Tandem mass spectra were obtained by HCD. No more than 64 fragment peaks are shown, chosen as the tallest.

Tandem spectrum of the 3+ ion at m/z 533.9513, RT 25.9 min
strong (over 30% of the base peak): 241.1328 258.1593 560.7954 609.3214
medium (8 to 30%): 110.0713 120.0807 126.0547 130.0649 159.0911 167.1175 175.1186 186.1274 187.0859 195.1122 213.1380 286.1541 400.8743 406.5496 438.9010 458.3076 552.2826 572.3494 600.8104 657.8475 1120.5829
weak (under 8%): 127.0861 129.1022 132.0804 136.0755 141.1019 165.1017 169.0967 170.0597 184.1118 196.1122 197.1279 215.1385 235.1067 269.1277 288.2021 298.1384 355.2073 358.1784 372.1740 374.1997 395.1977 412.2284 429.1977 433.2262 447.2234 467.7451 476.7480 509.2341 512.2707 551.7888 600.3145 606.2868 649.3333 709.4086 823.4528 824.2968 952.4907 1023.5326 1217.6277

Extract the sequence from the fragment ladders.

Neutral precursor mass: 1598.832 Da, from m/z 533.9513 at charge 3+.

Start at 19.018 (water plus a proton) and follow the y series from the C-terminus:
y1 175.1186: +156.1008 = R
y2 288.2021: +113.0835 = L/I
y4 458.3076: +170.1055 = perhaps A + V, or G + L/I (order unknown)
y5 572.3494: +114.0418 = N
y6 709.4086: +137.0592 = H
y7 823.4528: +114.0442 = N
y8 952.4907: +129.0379 = E
y9 1023.5326: +71.0419 = A
y10 1120.5829: +97.0503 = P
y11 1217.6277: +97.0448 = P
Intact peptide (MH+) less the final y ion: 382.21 = a gap (residues unknown)

So far the sequence reads [gap 382.21]PPAENHN[gap 170.1055]LR, with masses in place of the unread parts. I and L are not distinguished.

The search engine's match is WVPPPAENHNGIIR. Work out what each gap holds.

382.21 = WVP (calculated 382.200)
170.1055 = GI (calculated 170.106)
Whole peptide: calculated 1598.832 Da, measured 1598.832.

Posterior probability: 99%
Assignments: 609.3214 y11++, 258.1593 a2, 560.7954 y10++, 406.5496 y11+++, 1120.5829 y10, 657.8475 y12++, 438.9010 y12+++, 175.1186 y1, 159.0911 immonium W, 572.3494 y5, 552.2826 y10-NH3++, 286.1541 b2, 110.0713 immonium H, 600.8104 y11-NH3++, 195.1122 PP internal, 458.3076 y4, 167.1175 PP-CO internal, 512.2707 y9++, 1023.5326 y9, 709.4086 y6, 823.4528 y7, 141.1019 PA-CO internal, 1217.6277 y11, 169.0967 PA internal, 952.4907 y8, 467.7451 y8-H2O++, 600.3145 y11-H2O++, 298.1384 PAE internal, 355.2073 y6++, 197.1279 VP internal, 288.2021 y2, 412.2284 y7++, 476.7480 y8++, 606.2868 PPPAEN internal, 551.7888 y10-H2O++, 649.3333 y12-NH3++, 509.2341 PPAEN internal